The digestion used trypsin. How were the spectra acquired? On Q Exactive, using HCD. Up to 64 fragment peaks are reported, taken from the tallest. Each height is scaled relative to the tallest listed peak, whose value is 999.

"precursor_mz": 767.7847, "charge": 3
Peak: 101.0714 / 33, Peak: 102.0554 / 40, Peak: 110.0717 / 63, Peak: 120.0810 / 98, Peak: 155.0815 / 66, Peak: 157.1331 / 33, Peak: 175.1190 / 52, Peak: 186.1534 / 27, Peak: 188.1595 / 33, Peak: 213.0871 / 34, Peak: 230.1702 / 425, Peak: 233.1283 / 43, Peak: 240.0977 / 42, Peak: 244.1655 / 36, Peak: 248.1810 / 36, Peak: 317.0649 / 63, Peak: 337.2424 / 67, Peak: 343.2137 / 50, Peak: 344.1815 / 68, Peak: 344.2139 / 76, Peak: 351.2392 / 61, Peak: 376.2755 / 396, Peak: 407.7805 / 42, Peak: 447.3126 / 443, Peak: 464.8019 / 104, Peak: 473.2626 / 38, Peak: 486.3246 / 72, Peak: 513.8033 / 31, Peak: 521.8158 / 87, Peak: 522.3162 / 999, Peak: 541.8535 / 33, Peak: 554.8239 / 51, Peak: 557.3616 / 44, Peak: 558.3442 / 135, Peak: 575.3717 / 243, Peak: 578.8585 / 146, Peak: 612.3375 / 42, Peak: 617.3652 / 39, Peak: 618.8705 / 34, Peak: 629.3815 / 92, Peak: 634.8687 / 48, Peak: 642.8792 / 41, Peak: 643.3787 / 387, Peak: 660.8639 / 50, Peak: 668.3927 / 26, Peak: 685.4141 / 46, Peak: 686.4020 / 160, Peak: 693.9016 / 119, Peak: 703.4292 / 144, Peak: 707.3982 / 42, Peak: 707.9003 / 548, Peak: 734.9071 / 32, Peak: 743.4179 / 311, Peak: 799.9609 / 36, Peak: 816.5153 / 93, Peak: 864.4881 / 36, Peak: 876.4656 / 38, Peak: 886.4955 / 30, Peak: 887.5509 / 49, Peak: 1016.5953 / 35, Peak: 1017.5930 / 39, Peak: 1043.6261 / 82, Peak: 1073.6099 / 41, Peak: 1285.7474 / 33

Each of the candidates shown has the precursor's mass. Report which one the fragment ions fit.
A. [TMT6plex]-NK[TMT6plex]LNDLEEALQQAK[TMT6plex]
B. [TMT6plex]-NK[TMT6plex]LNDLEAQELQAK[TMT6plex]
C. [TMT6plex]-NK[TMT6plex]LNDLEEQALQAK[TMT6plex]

A, which is [TMT6plex]-NK[TMT6plex]LNDLEEALQQAK[TMT6plex].

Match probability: 0.99
Peak identities:
y_1 +K[TMT6plex]: 376.2755
y_2 +A: 447.3126
y_3 +Q: 575.3717
y_4 +Q: 703.4292
y_5 +L: 816.5153
y_6 +A: 887.5509
y_7 +E: 1016.5953
b_1 +[TMT6plex]-N: 344.2139
b_2(2+) +K[TMT6plex]: 351.2392
b_3(2+) +L: 407.7805
b_4(2+) +N: 464.8019
b_5 +D: 1043.6261
b_5(2+): 522.3162
b_6(2+) +L: 578.8585
b_7 +E: 1285.7474
b_7(2+): 643.3787
b_8(2+) +E: 707.9003
b_9(2+) +A: 743.4179
b_10(2+) +L: 799.9609
y_3-H2O: 557.3616
y_3-NH3: 558.3442
y_4-H2O: 685.4141
y_4-NH3: 686.4020
b_5-NH3(2+): 513.8033
b_7-NH3(2+): 634.8687
b_9-NH3(2+): 734.9071
Q immonium: 101.0714
E immonium: 102.0554
tag ion: 230.1702
y_7 iso1: 1017.5930